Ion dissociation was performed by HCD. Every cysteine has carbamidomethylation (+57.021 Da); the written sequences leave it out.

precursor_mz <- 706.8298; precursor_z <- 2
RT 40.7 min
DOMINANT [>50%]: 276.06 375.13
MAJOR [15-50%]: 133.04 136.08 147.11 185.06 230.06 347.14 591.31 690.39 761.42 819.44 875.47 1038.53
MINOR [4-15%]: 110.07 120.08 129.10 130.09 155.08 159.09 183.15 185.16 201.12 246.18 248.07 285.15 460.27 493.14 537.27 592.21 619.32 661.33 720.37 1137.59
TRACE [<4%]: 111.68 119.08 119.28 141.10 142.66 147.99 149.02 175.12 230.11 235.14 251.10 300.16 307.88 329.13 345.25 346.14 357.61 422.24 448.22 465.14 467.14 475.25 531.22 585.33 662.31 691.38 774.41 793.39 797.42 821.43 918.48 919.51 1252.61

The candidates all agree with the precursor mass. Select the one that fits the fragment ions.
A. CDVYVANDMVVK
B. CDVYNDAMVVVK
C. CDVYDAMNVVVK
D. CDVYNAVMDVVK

D, peptide CDVYNAVMDVVK.

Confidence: secure
Peaks accounted for:
- y1-H2O+, 129.10
- y1-NH3+, 130.09
- a1+, 133.04
- immonium Y, 136.08
- y1+, 147.11
- y2+, 246.18
- a2+, 248.07
- b2+, 276.06
- int. NAV, 285.15
- y3+, 345.25
- int. VMD, 346.14
- a3+, 347.14
- b3+, 375.13
- int. VYNA, 448.22
- y4+, 460.27
- y5+, 591.31
- y6+, 690.39
- y7+, 761.42
- y8+, 875.47
- y9+, 1038.53
- y10+, 1137.59
- y11+, 1252.61